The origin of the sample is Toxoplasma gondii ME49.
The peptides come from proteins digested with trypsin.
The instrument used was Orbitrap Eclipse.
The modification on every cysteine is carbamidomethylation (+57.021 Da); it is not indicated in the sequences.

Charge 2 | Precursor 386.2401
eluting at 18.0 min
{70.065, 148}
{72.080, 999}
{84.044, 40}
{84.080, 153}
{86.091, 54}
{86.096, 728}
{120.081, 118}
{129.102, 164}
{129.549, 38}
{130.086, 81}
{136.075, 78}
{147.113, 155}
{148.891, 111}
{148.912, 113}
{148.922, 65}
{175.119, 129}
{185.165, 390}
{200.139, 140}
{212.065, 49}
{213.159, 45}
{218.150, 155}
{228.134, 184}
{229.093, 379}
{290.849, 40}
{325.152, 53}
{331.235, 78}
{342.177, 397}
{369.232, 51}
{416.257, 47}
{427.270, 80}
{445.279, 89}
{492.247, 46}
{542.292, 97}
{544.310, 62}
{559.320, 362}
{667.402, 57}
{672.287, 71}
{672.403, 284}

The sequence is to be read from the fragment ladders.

The precursor at m/z 386.2401, charge 2+, has a neutral mass of 770.466 Da.

y series, C-terminal residue first, counted from water plus a proton (19.018):
y1 147.113: +128.095 = K
y2 218.150: +71.037 = A
y3 331.235: +113.085 = L/I
y4 445.279: +114.044 = N
y5 559.320: +114.041 = N
y6 672.403: +113.083 = L/I
Last y ion to MH+: 99.07 = V

Matched to VLNNLAK, 770.465 Da calc. The ladders do not distinguish L from I.

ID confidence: firm, 99%
Peak annotations: y1 (147.113) | y2 (218.150) | y3 (331.235) | y4 (445.279) | y5 (559.320) | y6 (672.403) | b2 (213.159) | y1-H2O (129.102) | y1-NH3 (130.086) | y2-H2O (200.139) | y5-NH3 (542.292) | a2 (185.165) | int(LN) (228.134) | int(NN) (229.093) | int(LNN) (342.177) | immonium V (72.080) | immonium K-NH3 (84.080) | immonium L/I (86.096)